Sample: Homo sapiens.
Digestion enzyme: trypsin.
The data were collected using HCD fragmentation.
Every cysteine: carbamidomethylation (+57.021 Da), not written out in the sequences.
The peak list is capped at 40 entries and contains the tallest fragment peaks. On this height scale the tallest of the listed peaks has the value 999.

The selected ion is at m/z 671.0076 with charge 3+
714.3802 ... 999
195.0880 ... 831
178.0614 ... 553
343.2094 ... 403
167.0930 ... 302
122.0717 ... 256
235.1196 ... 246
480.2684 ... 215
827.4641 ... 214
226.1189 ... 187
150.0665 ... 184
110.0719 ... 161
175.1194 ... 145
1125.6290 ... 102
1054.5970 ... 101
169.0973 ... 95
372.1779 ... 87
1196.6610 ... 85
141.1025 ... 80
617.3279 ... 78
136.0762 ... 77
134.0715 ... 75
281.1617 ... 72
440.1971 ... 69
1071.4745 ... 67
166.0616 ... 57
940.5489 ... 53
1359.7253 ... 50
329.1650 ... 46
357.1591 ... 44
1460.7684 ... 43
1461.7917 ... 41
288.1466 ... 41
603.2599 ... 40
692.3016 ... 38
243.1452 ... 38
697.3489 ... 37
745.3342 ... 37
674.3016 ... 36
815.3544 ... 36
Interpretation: GHPAGMTYAANILPHHPAR
Certainty: 99%
Modified residues: none | Monoisotopic mass: 2010.0006 Da | Backbone bonds with an ion: 13 of 18 | Observed mass: 2010.001 Da | Order taken from the database: G1-H2, P3-M6, P17-A18
Fragment assignments: y6+ 714.3802, b2+ 195.0880, y3+ 343.2094, a2+ 167.0930, int. HP 235.1196, y4+ 480.2684, y7+ 827.4641, int. PAG 226.1189, Imm-H 110.0719, y1+ 175.1194, y10+ 1125.6290, y9+ 1054.5970, int. PA 169.0973, int. PHH 372.1779, y11+ 1196.6610, int. PA-CO 141.1025, y5+ 617.3279, Imm-Y 136.0762, b11+ 1071.4745, y8+ 940.5489, y12+ 1359.7253, int. PAGM 357.1591, y13+ 1460.7684, y6-NH3+ 697.3489, b8+ 815.3544